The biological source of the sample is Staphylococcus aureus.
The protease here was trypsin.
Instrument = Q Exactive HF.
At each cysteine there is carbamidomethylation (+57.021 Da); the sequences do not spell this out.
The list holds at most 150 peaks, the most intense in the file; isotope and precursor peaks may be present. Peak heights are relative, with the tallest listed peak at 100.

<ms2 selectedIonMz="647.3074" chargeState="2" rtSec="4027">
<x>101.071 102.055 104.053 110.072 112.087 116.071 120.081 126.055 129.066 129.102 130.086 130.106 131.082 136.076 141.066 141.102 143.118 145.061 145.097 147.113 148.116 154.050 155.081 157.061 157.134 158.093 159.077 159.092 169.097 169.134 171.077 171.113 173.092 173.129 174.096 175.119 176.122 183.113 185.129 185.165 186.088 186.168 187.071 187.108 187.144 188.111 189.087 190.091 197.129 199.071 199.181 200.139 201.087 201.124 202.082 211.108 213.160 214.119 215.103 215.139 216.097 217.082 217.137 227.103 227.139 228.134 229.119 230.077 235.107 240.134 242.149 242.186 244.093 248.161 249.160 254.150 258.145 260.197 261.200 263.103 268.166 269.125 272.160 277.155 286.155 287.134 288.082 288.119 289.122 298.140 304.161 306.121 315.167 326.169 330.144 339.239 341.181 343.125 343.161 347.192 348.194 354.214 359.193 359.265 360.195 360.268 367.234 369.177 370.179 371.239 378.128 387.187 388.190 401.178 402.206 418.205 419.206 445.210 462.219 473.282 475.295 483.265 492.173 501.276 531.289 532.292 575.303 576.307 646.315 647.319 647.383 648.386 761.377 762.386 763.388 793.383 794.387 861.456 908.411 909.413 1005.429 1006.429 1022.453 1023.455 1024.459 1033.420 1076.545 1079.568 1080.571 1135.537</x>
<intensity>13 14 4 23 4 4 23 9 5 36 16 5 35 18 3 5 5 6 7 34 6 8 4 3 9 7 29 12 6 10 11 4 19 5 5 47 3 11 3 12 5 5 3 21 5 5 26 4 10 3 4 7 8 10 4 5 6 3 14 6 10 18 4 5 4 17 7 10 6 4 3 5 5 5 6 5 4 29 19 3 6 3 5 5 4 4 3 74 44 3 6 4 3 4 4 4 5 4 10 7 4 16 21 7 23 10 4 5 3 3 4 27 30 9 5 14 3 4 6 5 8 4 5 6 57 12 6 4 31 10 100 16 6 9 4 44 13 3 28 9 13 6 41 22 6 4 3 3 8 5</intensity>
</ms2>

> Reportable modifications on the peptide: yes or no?
Nope.

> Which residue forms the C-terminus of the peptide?
It is arginine (R).

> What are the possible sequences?
SAINDFDLNER 99%

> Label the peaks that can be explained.
imm. E 102.055, imm. R-NH3 112.087, imm. F 120.081, a2 131.082, b2-H2O 141.066, y1-NH3 158.093, b2 159.077, y1 175.119, y1 iso1 176.122, b3-H2O 254.150, b3 272.160, y2-NH3 287.134, y2 304.161, internal IND 343.161, b4-NH3 369.177, internal DFD 378.128, y6-H2O++ 388.190, y3-NH3 401.178, y3 418.205, y3 iso1 419.206, internal NDFD 492.173, y4 531.289, y4 iso1 532.292, y6 793.383, y6 iso1 794.387, y7 908.411, y7 iso1 909.413, y8-NH3 1005.429, y8-NH3 iso1 1006.429, y8 1022.453, y8 iso1 1023.455, y8 iso2 1024.459, y9 1135.537
Likely also present: SESGAVWLDAEK (2+), giving y1 147.113, b2 217.082, y3 347.192, y4 462.219, y5 575.303, y6 761.377